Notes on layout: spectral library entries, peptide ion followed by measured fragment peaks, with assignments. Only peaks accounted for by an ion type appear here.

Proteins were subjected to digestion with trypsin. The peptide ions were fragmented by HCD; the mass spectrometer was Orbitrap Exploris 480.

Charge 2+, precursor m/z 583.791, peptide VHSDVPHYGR
110.072 [30] <imm. H>, 175.121 [14] <y1>, 209.142 [14] <a2>, 237.136 [59] <b2>, 324.171 [7] <b3>, 439.202 [14] <b4>,
525.259 [16] <y9-H2O(2+)>, 534.257 [56] <y9(2+)>, 538.269 [7] <b5>, 574.792 [18] <prec-H2O(2+)>, 575.298 [21] <prec-H2O(2+) 13C>, 629.319 [53] <y5>,
728.388 [29] <y6>, 843.417 [25] <y7>, 930.447 [100] <y8>
Certainty: 0.99

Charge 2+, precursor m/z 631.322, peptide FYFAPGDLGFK
120.081 [61] <imm. F>, 129.103 [5] <y1-H2O>, 136.076 [45] <imm. Y>, 147.114 [3] <y1>, 191.119 [7] <internal FA-CO>, 219.115 [4] <internal FA>,
270.110 [7] <internal PGD>, 283.146 [83] <a2>, 311.141 [51] <b2>, 351.203 [9] <y3>, 367.200 [14] <y7(2+)>, 382.180 [3] <internal YFA>,
383.195 [4] <internal PGDL>, 440.215 [4] <internal PGDLG>, 458.211 [14] <b3>, 464.291 [15] <y4>, 529.253 [3] <b4>, 579.317 [3] <y5>,
587.281 [7] <internal PGDLGF>, 636.337 [6] <y6>, 715.380 [5] <y7-H2O>, 733.392 [100] <y7>, 786.414 [2] <y8-H2O>, 804.430 [37] <y8>,
951.498 [49] <y9>, 1114.571 [4] <y10>
Certainty: 0.99